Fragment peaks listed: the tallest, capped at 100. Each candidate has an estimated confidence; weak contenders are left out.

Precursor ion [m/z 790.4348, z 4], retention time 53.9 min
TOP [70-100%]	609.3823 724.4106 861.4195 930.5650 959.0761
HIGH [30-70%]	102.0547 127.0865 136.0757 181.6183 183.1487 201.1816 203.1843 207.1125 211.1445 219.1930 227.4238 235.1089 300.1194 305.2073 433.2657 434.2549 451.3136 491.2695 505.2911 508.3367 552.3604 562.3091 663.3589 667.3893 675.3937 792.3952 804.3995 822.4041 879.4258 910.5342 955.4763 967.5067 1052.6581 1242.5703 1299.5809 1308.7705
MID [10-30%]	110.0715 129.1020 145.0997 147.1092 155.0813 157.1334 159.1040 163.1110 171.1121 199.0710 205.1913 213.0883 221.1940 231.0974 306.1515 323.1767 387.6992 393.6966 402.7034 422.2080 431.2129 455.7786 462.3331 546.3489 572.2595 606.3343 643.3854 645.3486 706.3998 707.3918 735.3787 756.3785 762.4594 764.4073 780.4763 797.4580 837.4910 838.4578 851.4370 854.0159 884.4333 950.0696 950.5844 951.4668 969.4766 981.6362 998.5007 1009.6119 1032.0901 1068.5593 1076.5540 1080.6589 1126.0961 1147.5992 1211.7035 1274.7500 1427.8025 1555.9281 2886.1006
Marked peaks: y1 (451.3136), y2 (552.3604), y3 (724.4106), y4 (837.4910), y9 (1274.7500), y11^2 (797.4580), y12^2 (854.0159), y13^2 (910.5342), y14^2 (959.0761), b1 (434.2549), b2 (505.2911), b3 (606.3343), b4 (735.3787), b5 (822.4041), b6 (969.4766), b9 (1242.5703), b17^2 (1076.5540), b18^2 (1126.0961), y3-18 (706.3998), y3-17 (707.3918), y14-18^2 (950.0696), b5-18 (804.3995), b6-18 (951.4668), internal SDP (300.1194), internal PILYR (643.3854), imm. E (102.0547), imm. Y (136.0757)
Suggested sequence: [iTRAQ8plex]-EATESFASDPILYRPVAVALD[Carbamidomethyl]TK[iTRAQ8plex]
Conf.: 75%
Measured neutral mass: 3157.710 Da

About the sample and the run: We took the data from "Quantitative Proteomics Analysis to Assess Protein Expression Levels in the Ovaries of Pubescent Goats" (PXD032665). Species sampled: Capra hircus. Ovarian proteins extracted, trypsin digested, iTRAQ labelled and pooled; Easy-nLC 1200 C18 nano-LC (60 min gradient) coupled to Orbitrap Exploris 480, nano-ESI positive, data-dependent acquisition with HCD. Experimental condition: strain: Anhui white goat; material: ovary; itraq mix: prepubertal and pubertal ovaries. enzyme=trypsin.